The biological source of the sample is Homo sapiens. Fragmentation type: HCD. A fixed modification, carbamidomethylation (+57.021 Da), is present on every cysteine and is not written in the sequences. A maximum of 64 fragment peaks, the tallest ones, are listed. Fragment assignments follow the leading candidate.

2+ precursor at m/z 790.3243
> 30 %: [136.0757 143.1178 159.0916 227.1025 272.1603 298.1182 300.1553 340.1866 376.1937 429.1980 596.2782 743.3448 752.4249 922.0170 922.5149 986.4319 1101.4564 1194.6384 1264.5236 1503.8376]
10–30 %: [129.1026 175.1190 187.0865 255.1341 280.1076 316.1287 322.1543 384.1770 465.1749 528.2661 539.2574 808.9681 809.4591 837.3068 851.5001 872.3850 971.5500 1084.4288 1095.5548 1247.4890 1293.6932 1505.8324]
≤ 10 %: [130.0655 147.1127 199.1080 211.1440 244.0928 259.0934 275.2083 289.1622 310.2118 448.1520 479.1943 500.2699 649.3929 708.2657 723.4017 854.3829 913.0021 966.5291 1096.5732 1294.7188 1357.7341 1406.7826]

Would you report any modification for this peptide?
Yes, it bears acetylation on the N-terminus.

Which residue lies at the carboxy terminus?
It is arginine (R).

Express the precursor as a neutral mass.
Evaluating 2 × (m/z − 1.00728) gives 1578.634 Da.

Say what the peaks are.
175.1190 (y1 +R) | 289.1622 (y2 +N) | 376.1937 (y3 +S) | 539.2574 (y4 +Y) | 596.2782 (y5 +G) | 743.3448 (y6 +F) | 872.3850 (y7 +E) | 986.4319 (y8 +N) | 1101.4564 (y9 +D) | 1264.5236 (y10 +Y) | 316.1287 (b2 +[Acetyl]-SW) | 479.1943 (b3 +Y) | 708.2657 (b5 +DN) | 837.3068 (b6 +E) | 854.3829 (y7-H2O) | 1084.4288 (y9-NH3) | 1247.4890 (y10-NH3) | 298.1182 (b2-H2O) | 244.0928 (int NE) | 465.1749 (int WYD) | 136.0757 (Y immonium) | 159.0916 (W immonium)

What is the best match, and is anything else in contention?
[Acetyl]-SWYDNEFGYSNR
ID confidence: confident

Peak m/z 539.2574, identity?
It is y4 at m/z 539.2574: the last 4 residues (YSNR), charge 1+.

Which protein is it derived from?
Glyceraldehyde-3-phosphate dehydrogenase (GAPDH, P04406), residues 312 to 323.

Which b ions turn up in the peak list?
b2, b3, b5 and b6.